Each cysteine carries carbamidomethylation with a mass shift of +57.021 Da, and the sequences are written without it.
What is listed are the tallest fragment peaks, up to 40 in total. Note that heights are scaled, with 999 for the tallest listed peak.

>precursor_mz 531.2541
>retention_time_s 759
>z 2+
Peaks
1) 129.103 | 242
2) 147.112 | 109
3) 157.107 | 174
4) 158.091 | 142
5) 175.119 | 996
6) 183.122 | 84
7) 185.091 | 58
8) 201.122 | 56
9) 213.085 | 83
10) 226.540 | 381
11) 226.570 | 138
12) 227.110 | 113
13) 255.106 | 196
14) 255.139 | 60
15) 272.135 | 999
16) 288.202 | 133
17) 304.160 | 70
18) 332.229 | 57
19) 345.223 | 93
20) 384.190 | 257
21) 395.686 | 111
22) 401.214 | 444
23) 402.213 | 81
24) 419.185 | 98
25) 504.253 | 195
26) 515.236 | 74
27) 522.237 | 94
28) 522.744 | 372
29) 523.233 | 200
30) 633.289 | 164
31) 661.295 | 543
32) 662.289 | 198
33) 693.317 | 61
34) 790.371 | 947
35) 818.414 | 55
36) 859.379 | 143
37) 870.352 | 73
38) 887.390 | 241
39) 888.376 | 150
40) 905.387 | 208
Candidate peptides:
  RDPYEPER 0.99
Modified residues: none
Chemical formula: C45H68N14O16
Calculated monoisotopic mass: 1060.4938 Da
Cleavages seen: 5 of 7
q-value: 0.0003
Precursor neutral mass: 1060.494 Da
Ion assignments: 175.119: y1, 304.160: y2, 401.214: y3, 693.317: y5, 790.371: y6, 395.686: y6^2+, 272.135: b2, 661.295: b5, 887.390: b7, 157.107: y1-18, 158.091: y1-17, 384.190: y3-17, 888.376: y7-17, 255.106: b2-17, 870.352: b7-17, 522.744: precursor-17^2+, 185.091: DP-28 internal, 213.085: DP internal

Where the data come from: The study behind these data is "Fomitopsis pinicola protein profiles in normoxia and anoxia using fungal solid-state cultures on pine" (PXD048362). Source species: Fomitopsis pinicola. Proteolysis: trypsin. Data acquired on Orbitrap Exploris 480.